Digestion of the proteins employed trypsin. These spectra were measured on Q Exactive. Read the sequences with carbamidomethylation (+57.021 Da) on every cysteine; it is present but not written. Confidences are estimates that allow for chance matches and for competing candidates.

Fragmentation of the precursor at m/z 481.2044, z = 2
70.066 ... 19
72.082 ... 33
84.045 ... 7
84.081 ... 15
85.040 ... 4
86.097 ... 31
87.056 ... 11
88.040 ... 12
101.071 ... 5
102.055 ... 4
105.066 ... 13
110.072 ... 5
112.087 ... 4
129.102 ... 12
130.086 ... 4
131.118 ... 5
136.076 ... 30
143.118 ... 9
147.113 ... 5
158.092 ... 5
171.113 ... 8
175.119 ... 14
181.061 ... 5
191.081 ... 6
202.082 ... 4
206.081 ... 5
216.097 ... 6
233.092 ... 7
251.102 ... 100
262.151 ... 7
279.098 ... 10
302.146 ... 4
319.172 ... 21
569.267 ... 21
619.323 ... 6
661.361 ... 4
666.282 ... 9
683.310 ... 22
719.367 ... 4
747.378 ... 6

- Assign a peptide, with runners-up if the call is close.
  DYNSYGSR (confident, 99%)

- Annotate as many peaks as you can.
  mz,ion
87.056,Imm-N
88.040,a1
112.087,Imm-R-NH3
136.076,Imm-Y
158.092,y1-NH3
175.119,y1
202.082,int(NS)
251.102,a2
262.151,y2
279.098,b2
302.146,y3-NH3
319.172,y3
569.267,y5
666.282,y6-NH3
683.310,y6